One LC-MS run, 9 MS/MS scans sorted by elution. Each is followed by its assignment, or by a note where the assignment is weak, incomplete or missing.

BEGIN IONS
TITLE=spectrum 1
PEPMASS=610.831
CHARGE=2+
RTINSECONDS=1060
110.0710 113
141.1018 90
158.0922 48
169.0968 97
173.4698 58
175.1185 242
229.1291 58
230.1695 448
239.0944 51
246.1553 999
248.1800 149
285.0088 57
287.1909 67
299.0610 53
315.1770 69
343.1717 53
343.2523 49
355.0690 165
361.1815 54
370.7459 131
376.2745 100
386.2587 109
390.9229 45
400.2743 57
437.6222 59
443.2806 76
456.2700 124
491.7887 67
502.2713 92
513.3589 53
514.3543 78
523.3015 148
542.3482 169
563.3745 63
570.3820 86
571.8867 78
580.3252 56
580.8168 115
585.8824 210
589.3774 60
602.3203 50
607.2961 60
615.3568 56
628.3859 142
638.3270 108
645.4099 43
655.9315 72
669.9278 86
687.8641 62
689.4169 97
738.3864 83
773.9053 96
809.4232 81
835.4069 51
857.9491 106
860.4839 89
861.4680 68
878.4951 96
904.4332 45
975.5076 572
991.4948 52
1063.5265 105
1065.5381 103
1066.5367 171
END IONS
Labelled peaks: 158.0922 y1-NH3 | 175.1185 y1 | 229.1291 y2-NH3 | 230.1695 intact tag | 246.1553 y2 | 287.1909 b1 | 343.1717 y3-H2O | 361.1815 y3 | 386.2587 b2 | 443.2806 b3 | 514.3543 a4 | 542.3482 b4 | 602.3203 p-NH3^2 | 689.4169 b5 | 835.4069 y8 | 860.4839 b7 | 975.5076 b8
Candidate sequences: {"(tmt)-GVGVFGNN(deam)AR": 0.99}

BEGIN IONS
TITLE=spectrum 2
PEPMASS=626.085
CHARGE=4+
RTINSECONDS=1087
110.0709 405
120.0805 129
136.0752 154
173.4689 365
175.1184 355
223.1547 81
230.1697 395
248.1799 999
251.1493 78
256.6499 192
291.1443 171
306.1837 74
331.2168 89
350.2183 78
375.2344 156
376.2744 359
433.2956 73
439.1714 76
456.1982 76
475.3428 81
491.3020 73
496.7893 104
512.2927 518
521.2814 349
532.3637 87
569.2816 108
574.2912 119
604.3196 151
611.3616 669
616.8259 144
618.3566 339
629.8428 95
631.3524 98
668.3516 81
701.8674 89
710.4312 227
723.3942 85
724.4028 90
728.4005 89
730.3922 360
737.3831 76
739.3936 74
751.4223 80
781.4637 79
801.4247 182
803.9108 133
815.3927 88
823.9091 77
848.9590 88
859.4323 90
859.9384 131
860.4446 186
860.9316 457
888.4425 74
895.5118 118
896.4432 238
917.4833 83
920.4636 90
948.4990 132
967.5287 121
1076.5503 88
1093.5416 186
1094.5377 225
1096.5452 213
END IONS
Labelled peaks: 110.0709 immonium H | 120.0805 immonium F | 175.1184 y1 | 230.1697 intact tag | 256.6499 y4^2 | 306.1837 y5^2 | 350.2183 HLV internal | 375.2344 y3 | 512.2927 y4 | 574.2912 b13^3 | 611.3616 y5 | 710.4312 y6 | 724.4028 b4-NH3 | 739.3936 b11^2 | 781.4637 y7 | 803.9108 b12^2 | 860.9316 b13^2 | 895.5118 y8 | 896.4432 b14^2
Candidate sequences: {"(tmt)-NFHLVH(cam)ASADVENAVVHTVR": 0.20, "(tmt)-NFH(cam)LVHASADVENAVVHTVR": 0.15, "none of these": 0.65}
The peaks do not settle the modification site.

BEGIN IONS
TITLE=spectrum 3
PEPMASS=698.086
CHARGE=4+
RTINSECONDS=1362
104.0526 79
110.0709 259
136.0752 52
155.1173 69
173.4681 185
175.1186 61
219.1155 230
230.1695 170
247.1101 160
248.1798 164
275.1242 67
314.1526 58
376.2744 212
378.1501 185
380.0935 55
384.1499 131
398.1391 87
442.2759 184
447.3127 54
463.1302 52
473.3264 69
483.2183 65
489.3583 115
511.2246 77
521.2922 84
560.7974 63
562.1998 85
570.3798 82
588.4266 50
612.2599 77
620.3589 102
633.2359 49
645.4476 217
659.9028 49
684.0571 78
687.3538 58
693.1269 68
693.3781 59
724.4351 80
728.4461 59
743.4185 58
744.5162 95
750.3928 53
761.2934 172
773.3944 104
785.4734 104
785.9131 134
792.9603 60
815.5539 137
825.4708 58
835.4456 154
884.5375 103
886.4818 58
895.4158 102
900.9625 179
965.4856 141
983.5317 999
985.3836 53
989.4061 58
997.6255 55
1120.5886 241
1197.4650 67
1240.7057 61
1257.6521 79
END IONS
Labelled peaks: 104.0526 immonium M | 110.0709 immonium H | 175.1186 y1 | 219.1155 a2 | 247.1101 b2 | 275.1242 HH internal | 314.1526 b3-CH4SO | 378.1501 b3 | 384.1499 PGDN internal | 442.2759 y4 | 483.2183 PGDNV internal | 560.7974 y10^2 | 612.2599 PGDNVE internal | 750.3928 y13^2 | 761.2934 b7 | 773.3944 y7 | 785.9131 y14^2 | 835.4456 y15^2 | 886.4818 y8 | 900.9625 y16^2 | 965.4856 y17^2 | 983.5317 y9 | 989.4061 b9 | 1120.5886 y10 | 1257.6521 y11
Candidate sequences: {"M(ox)VMPGDNVEMVAEIHHPIAMEPGLR": 0.98}

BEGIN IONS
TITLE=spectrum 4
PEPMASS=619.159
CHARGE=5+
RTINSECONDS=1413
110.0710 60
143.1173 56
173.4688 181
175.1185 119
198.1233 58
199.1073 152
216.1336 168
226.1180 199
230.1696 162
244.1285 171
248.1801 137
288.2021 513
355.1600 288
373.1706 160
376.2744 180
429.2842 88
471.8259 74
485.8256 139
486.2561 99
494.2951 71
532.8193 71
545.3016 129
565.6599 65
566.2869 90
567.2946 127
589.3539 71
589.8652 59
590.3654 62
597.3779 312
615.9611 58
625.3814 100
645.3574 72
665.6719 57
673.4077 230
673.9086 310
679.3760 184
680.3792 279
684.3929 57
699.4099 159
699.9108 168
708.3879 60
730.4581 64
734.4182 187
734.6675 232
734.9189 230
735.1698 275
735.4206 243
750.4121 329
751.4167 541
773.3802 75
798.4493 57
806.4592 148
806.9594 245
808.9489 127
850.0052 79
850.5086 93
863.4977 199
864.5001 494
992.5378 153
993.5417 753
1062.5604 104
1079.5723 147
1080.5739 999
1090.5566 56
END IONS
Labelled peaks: nothing assigned
Candidate sequences: no reliable match

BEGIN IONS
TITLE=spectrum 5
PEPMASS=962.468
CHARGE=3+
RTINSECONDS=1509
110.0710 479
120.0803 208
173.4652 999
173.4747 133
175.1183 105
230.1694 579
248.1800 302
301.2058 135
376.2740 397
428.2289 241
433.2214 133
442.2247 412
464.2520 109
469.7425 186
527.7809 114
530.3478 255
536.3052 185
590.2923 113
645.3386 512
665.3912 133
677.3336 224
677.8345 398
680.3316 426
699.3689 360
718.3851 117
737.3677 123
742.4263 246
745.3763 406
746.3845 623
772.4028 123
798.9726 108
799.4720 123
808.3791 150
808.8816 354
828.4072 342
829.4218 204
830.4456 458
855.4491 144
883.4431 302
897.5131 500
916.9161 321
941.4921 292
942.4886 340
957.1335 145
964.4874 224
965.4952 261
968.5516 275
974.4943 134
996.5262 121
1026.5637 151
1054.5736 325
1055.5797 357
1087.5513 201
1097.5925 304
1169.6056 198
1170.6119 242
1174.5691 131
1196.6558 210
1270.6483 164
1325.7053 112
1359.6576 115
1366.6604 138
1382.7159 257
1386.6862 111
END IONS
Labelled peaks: 110.0710 immonium H | 120.0803 immonium F | 230.1694 intact tag | 301.2058 b1 | 376.2740 y1 | 433.2214 b7-H2O^2 | 442.2247 b7^2 | 536.3052 y2 | 645.3386 b5 | 677.3336 b12^2 | 699.3689 y3 | 718.3851 a6 | 746.3845 b6 | 808.3791 b14^2 | 828.4072 y4 | 855.4491 a7 | 883.4431 b7 | 941.4921 y5 | 942.4886 y5+i | 996.5262 b8 | 1054.5736 y6 | 1055.5797 y6+i | 1169.6056 y7 | 1170.6119 y7+i | 1270.6483 y8
Candidate sequences: {"(tmt)-ATAGDTHLGGQDFDTN(deam)LLEYC(cam)K(tmt)": 0.99}

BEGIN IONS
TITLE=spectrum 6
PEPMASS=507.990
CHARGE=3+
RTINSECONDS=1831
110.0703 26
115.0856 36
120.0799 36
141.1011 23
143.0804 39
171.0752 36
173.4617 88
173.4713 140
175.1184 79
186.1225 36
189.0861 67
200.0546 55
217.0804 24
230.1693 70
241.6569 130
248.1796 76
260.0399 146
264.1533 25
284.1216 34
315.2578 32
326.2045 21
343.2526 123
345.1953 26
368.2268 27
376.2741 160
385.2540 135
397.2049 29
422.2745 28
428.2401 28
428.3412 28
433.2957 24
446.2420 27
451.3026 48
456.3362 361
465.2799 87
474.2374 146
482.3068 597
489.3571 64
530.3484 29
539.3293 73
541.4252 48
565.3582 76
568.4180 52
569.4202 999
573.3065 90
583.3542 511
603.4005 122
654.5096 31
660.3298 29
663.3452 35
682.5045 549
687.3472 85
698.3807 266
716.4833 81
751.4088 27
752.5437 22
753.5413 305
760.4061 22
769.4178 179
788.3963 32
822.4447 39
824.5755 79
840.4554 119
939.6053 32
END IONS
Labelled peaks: 115.0856 AA-CO internal | 143.0804 AA internal | 175.1184 y1 | 189.0861 N(deam)T-CO internal | 217.0804 N(deam)T internal | 230.1693 intact tag | 241.6569 y4^2 | 315.2578 a1 | 343.2526 b1 | 368.2268 y3-NH3 | 385.2540 y3 | 428.3412 a2 | 456.3362 b2 | 465.2799 y4-NH3 | 482.3068 y4 | 541.4252 a3 | 569.4202 b3 | 583.3542 y5 | 654.5096 a4 | 682.5045 b4 | 698.3807 y6 | 751.4088 y7-H2O | 753.5413 b5 | 769.4178 y7 | 822.4447 y8-H2O | 824.5755 b6 | 840.4554 y8 | 939.6053 b7
Candidate sequences: {"(tmt)-LILIAAN(deam)TPPLR": 0.99}

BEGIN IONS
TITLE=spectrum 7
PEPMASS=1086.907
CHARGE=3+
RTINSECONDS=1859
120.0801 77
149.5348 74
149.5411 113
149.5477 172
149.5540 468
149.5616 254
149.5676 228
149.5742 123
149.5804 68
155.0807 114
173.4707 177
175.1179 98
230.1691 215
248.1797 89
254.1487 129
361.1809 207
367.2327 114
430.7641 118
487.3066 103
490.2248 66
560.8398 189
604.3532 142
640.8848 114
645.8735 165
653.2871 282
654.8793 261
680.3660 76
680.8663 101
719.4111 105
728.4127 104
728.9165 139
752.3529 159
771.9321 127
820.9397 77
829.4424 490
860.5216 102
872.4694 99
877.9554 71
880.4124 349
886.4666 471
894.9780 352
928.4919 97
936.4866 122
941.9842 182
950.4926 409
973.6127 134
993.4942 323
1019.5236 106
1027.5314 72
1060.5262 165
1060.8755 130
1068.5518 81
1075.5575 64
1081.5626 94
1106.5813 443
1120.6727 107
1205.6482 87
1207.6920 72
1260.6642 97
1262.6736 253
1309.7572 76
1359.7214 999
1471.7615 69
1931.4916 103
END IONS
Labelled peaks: 120.0801 immonium F | 155.0807 PG internal | 175.1179 y1 | 230.1691 intact tag | 254.1487 PGV internal | 361.1809 y3 | 367.2327 PGVL internal | 430.7641 b3^2 | 487.3066 b4^2 | 490.2248 y4 | 560.8398 b5^2 | 604.3532 b6^2 | 645.8735 b7-H2O^2 | 653.2871 y5 | 654.8793 b7^2 | 680.3660 y12^2 | 680.8663 y12^2+i | 719.4111 b8-H2O^2 | 728.4127 b8^2 | 728.9165 b8^2+i | 752.3529 y6 | 771.9321 b9^2 | 829.4424 b10^2 | 860.5216 b3 | 877.9554 b11-NH3^2 | 880.4124 y7 | 886.4666 b11^2 | 941.9842 b12-NH3^2 | 950.4926 b12^2 | 973.6127 b4 | 993.4942 y8 | 1027.5314 b14^2 | 1068.5518 b15-NH3^2 | 1106.5813 y9 | 1120.6727 b5 | 1205.6482 y10 | 1262.6736 y11 | 1359.7214 y12
Candidate sequences: {"(tmt)-K(tmt)SE(cam)IFSTFSDNQPGVLIQVYEGER": 0.75, "none of these": 0.25}

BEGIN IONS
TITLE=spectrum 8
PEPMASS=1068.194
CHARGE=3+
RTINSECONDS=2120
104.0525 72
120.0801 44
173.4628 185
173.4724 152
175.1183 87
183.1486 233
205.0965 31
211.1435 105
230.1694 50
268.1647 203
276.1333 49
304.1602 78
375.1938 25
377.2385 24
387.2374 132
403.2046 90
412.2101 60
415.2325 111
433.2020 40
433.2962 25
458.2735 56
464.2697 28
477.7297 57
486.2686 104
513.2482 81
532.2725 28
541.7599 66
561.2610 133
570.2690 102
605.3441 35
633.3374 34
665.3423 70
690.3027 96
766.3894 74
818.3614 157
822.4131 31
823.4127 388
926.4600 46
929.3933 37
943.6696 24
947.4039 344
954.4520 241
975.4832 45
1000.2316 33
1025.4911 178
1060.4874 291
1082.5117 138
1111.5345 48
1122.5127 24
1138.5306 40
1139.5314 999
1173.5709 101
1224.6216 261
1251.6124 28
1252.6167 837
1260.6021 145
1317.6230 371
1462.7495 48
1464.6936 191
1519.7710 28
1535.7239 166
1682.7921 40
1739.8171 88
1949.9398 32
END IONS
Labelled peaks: 104.0525 immonium M | 120.0801 immonium F | 175.1183 y1 | 183.1486 IP-CO internal | 205.0965 GF internal | 211.1435 IP internal | 230.1694 intact tag | 268.1647 GIP internal | 276.1333 GFA internal | 304.1602 y2 | 377.2385 b1 | 415.2325 PIGF internal | 433.2020 y3 | 464.2697 b2 | 486.2686 PIGFA internal | 561.2610 y4 | 633.3374 PIGFAF internal | 665.3423 b4 | 690.3027 y5 | 766.3894 b5 | 818.3614 y6 | 823.4127 b6 | 926.4600 a7 | 929.3933 y7-H2O | 947.4039 y7 | 954.4520 b7 | 975.4832 y17^2 | 1025.4911 b8 | 1060.4874 y8 | 1082.5117 b9 | 1111.5345 a10 | 1122.5127 b10-NH3 | 1139.5314 b10 | 1173.5709 y9 | 1224.6216 a11 | 1252.6167 b11 | 1260.6021 y10 | 1317.6230 y11 | 1462.7495 b13 | 1464.6936 y12 | 1519.7710 b14 | 1535.7239 y13 | 1682.7921 y14 | 1739.8171 y15 | 1949.9398 y17
Candidate sequences: {"(tmt)-FSSNTGMAGGIPIGFAFGSLIEQEQEER isolated at M+1": 0.99}

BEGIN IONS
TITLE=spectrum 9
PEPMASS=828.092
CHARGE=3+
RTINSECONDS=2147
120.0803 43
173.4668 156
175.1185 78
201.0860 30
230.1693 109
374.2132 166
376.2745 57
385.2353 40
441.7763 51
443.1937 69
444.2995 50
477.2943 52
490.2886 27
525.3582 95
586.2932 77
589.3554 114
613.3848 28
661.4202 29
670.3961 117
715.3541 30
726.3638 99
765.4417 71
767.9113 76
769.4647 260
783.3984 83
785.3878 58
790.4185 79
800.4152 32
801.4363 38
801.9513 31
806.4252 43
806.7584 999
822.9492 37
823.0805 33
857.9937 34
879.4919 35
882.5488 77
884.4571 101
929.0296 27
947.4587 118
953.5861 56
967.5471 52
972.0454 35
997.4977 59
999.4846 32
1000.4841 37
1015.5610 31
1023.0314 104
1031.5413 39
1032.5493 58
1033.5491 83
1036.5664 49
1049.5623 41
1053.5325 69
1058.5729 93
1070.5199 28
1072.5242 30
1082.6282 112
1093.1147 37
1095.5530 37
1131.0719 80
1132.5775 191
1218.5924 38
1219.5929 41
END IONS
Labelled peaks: nothing assigned
Candidate sequences: no peptide assigned

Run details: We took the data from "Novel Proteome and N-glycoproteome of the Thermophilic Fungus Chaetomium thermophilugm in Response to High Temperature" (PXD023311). The sample under study is from Thermochaetoides thermophila. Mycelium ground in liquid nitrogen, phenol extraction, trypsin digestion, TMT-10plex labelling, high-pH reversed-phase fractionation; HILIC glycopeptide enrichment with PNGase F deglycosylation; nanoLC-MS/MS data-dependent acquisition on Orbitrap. Recorded for this sample: strain: CGMCC 3.17990; material: mycelium; medium: CCM medium; time: 3 days growth; temperature: 30, 50 and 55 °C mixed in one TMT set; fraction: 7. Digestion protease: trypsin. Instrument = Q Exactive Plus; fragmentation = HCD.